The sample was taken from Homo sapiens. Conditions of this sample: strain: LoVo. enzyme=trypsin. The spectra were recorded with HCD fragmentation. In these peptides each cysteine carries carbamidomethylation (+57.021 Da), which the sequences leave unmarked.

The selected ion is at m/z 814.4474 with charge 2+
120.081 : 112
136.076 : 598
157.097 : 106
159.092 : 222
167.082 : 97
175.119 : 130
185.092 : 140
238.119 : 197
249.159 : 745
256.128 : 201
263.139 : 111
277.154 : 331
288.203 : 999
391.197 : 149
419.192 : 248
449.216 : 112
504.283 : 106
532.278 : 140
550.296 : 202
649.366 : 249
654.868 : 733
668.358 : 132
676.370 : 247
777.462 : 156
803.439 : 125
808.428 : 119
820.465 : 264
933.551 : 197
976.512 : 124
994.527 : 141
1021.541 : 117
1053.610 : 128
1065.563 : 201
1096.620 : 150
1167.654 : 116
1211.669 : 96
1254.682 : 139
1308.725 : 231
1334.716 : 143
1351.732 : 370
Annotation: immonium F at 120.08, immonium Y at 136.08, internal PS-CO at 157.10, internal PS-H2O at 167.08, y1 at 175.12, internal PS at 185.09, internal PSA-H2O at 238.12, a2 at 249.16, internal PSA at 256.13, b2 at 277.15, y2 at 288.20, internal YPSA at 419.19, a5 at 504.28, b5 at 532.28, y4 at 550.30, y5 at 649.37, y11²⁺ at 676.37, y6-NH3 at 803.44, b7 at 808.43, y6 at 820.47, y7 at 933.55, y8 at 1096.62, y9 at 1167.65, y10 at 1254.68, y11-NH3 at 1334.72, y11 at 1351.73
Candidates: {"IYPSAYIK[Carbamyl]VFDLR": "99%"}
Elemental formula: C78H118N18O20; Calculated mass: 1626.8770 Da; Share of listed intensity explained: 71%; Bonds covered: 10 of 12; Protein: Mothers against decapentaplegic homolog 4 (SMAD4, Q13485); Protein positions: 429-441; Species: Homo sapiens; Measured neutral mass: 1626.880 Da; Order taken from the database: I1-Y2, F10-D11